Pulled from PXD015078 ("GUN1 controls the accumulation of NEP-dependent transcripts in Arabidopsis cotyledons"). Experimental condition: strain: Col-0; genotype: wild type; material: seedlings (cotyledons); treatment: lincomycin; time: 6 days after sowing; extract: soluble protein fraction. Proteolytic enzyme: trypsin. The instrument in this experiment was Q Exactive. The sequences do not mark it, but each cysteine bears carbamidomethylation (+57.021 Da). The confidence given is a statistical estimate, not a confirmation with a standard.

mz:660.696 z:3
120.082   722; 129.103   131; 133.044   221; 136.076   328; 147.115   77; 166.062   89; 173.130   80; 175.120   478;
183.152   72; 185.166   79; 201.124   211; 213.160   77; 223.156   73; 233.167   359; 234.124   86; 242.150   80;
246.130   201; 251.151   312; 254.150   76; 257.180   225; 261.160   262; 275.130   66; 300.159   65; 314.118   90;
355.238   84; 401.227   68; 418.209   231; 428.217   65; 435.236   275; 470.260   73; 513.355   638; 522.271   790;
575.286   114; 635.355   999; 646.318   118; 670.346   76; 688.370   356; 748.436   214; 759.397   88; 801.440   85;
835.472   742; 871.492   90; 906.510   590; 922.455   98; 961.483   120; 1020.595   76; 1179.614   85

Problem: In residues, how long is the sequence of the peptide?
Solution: The peptide has 18 residues.

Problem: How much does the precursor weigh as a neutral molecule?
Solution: Result 1979.066 Da; calc: (m/z − 1.00728) × 3.

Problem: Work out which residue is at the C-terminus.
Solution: That is arginine (R).

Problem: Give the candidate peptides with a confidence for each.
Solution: {"LFADAGIICIASLISPYR": 0.98}

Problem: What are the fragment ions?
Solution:
y5	635.355
y4	522.271
y7	835.472
immonium F	120.082
y8	906.510
y1	175.120
a2	233.167
b7	688.370
immonium Y	136.076
y3	435.236
b2	261.160
y3-17	418.209
immonium C(cam)	133.044
y6	748.436
int(SL)	201.124
b9	961.483
b6	575.286
y10	1179.614
int(AGII)	355.238
int(AGI)	242.150
int(SL-28)	173.130